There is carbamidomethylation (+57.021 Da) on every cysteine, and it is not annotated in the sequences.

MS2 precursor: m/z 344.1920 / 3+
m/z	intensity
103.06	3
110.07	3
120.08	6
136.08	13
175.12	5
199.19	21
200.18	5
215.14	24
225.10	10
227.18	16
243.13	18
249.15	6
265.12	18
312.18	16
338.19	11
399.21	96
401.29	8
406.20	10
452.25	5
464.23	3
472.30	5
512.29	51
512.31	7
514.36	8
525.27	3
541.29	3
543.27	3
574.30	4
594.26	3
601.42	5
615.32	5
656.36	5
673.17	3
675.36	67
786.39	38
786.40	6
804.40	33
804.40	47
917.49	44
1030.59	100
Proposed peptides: {"ILEYISHR": "99%"}
PTMs: none
Formula: C47H75N13O13
Calculated mass: 1029.5607 Da
Precursor mass error: -6.4 ppm
Share of listed intensity explained: 64%
Measured neutral mass: 1029.554 Da
Marked peaks: y1+ 175.12, y2+ 312.18, y3+ 399.21, y4+ 512.29, y5+ 675.36, y5++ 338.19, y6+ 804.40, y7+ 917.49, b2+ 227.18, y6-H2O+ 786.39, a2+ 199.19, internal-LE-CO 215.14, internal-SH 225.10, internal-LE 243.13, internal-LEY 406.20, imm(H) 110.07, imm(Y) 136.08

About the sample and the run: Peptides were generated by digestion with trypsin.